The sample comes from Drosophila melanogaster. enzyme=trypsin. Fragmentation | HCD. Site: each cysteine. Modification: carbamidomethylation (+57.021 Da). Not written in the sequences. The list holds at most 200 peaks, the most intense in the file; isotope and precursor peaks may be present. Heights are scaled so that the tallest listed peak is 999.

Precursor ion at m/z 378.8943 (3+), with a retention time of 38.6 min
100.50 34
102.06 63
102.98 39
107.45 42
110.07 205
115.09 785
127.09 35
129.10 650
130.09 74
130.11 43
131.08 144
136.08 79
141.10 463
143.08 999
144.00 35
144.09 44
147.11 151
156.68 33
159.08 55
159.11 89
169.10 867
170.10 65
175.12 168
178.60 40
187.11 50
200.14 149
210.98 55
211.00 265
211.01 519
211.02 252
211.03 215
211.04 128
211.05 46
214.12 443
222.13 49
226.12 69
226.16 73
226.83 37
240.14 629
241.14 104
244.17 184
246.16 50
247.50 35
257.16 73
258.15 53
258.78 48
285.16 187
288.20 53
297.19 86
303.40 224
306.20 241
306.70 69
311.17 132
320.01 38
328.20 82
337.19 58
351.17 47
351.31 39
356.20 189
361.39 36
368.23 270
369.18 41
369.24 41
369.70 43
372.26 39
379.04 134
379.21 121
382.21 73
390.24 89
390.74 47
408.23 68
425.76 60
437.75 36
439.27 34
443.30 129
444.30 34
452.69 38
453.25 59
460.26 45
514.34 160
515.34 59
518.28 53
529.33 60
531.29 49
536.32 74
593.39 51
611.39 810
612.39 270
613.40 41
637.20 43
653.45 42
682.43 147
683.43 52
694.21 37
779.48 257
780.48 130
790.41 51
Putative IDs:
1. AAAAAPAPAAKPK: very strong
Mods: none
Chemical formula: C51H87N15O14
Monoisotopic mass: 1133.6557 Da
Share of listed intensity explained: 58%
Cleavages seen: 11 of 12
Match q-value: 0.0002
Protein match: MICOS complex subunit Mic60 (Mitofilin, P91928)
Position in protein: 203-215
Protein's organism: Drosophila melanogaster
Peptide ends: one end was not made by the enzyme
Order not shown by the fragments: none
Fragment annotation: 147.11 (y1), 244.17 (y2), 372.26 (y3), 443.30 (y4), 514.34 (y5), 611.39 (y6), 306.20 (y6^2), 682.43 (y7), 779.48 (y8), 390.24 (y8^2), 425.76 (y9^2), 143.08 (b2), 214.12 (b3), 285.16 (b4), 356.20 (b5), 453.25 (b6), 129.10 (y1-H2O), 130.09 (y1-NH3), 226.16 (y2-H2O), 437.75 (b11-NH3^2), 115.09 (a2), 257.16 (a4), 328.20 (a5), 240.14 (internal AAP), 297.19 (internal AKP), 311.17 (internal AAAP), 337.19 (internal APAP), 368.23 (internal PAAK), 408.23 (internal PAPAA), 536.32 (internal PAPAAK), 130.11 (y1-H2O+i), 144.09 (b2+i), 241.14 (internal AAP+i), 306.70 (y6^2+i), 369.24 (internal PAAK+i), 390.74 (y8^2+i), 444.30 (y4+i), 515.34 (y5+i), 612.39 (y6+i), 613.40 (y6+2i), 683.43 (y7+i), 780.48 (y8+i)